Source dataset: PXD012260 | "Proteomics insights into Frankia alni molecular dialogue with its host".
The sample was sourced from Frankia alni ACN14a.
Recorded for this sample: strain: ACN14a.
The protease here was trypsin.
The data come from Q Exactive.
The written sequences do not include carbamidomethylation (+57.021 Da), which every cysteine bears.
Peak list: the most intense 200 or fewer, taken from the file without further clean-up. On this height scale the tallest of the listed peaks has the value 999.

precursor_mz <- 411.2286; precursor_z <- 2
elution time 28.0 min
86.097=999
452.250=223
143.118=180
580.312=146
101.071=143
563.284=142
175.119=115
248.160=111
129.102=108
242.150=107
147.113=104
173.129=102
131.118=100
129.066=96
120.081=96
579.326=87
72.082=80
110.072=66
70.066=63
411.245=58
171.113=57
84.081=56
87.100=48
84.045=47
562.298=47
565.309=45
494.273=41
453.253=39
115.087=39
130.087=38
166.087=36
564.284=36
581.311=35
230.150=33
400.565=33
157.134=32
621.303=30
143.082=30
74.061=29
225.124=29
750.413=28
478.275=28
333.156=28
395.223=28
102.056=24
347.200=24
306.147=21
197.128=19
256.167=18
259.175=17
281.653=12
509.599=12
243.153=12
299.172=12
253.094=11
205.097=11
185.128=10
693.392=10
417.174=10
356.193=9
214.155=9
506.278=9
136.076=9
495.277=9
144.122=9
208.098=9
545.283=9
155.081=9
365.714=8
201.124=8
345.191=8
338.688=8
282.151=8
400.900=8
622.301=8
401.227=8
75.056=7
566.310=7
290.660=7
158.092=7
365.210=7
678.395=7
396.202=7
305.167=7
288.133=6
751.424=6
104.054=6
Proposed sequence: AGLQGFTK
Match confidence: 0.99
Theoretical neutral mass: 820.4443 Da
Precursor mass error: -2.0 ppm
Share of listed intensity explained: 70%
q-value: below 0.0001
Taxon: Frankia alni
Measured neutral mass: 820.443 Da
Order not shown by the fragments: G5-F6
Fragment matches: T immonium 74.061 | Q-NH3 immonium 84.045 | K-NH3 immonium 84.081 | L/I immonium 86.097 | L/I immonium M+1 87.100 | a2 101.071 | F immonium 120.081 | b2 129.066 | y1-H2O 129.102 | y1-NH3 130.087 | int. GL-CO 143.118 | int. GL-CO M+1 144.122 | y1 147.113 | int. GL 171.113 | int. GF 205.097 | a3 214.155 | y2-H2O 230.150 | b3 242.150 | b3 M+1 243.153 | y2 248.160 | y5-H2O++ 281.653 | int. GFT-H2O 288.133 | y5++ 290.660 | int. GLQ 299.172 | int. GFT 306.147 | int. QGF 333.156 | y6-NH3++ 338.688 | y6++ 347.200 | int. GLQG 356.193 | y4 452.250 | y4 M+1 453.253 | y5-H2O 562.298 | y5-NH3 563.284 | y5-NH3 M+1 564.284 | y5 580.312 | y5 M+1 581.311 | y6 693.392 | y7 750.413
Likely also present: AALAVGYR/2 at m/z 410.74, with b2 143.082 | y1 175.119 | b3 256.167 | y4 494.273 | y5 565.309 | y6 678.395